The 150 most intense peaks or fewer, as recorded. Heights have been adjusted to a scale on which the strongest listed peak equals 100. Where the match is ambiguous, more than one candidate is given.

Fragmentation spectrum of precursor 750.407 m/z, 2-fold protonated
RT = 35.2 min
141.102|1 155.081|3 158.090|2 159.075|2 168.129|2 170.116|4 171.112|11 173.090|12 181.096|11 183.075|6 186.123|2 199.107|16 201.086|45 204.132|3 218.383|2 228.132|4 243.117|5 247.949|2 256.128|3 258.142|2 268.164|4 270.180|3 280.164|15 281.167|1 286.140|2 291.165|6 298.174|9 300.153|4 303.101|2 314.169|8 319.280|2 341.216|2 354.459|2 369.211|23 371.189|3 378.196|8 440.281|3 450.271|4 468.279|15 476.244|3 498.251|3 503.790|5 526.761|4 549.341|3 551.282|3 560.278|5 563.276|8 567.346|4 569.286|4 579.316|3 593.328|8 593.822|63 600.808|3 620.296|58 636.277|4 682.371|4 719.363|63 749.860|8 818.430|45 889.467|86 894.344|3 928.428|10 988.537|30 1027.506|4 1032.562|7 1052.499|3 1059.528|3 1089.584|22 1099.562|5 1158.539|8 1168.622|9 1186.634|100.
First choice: EALPTVAVVGGQSSGK, probability 99%
Matched intensity: 82%
Bonds covered: 12 of 15
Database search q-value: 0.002
Neutral mass: 1498.799 Da
Cleavage: one end was not made by the enzyme
Ion assignments: y13 (1186.634), y10 (889.467), y8 (719.363), y13(2+) (593.822), y7 (620.296), y9 (818.430), b2 (201.086), y11 (988.537), internal-PTVA (369.211), y12 (1089.584), internal-PT (199.107), internal-PTVAV (468.279), internal-PTV-18 (280.164), a2 (173.090), internal-VA (171.112), internal-PT-18 (181.096), internal-PTV (298.174), y13-18 (1168.622), y4 (378.196), y6 (563.276), b3 (314.169), b6-18 (593.328), b2-18 (183.075), y3 (291.165), b7 (682.371), internal-PTVAVV (567.346), y2 (204.132), internal-VAV (270.180), y2-18 (186.123), internal-PTV-18 iso1 (281.167)

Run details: Organism(s): Arabidopsis thaliana. AP-MS: IgG magnetic bead purification of GSrhino baits, on-bead Trypsin/Lys-C digest. PL-MS: TurboID biotinylation, streptavidin enrichment under denaturing conditions, on-bead digest plus acid elution. Nano-LC on 50 cm µPAC C18 column, Q Exactive DDA top5, positive mode. Sample conditions: strain: PSB-D cell culture; material: cell suspension culture cells. Peptides were generated by digestion with trypsin. Instrument of acquisition: Q Exactive.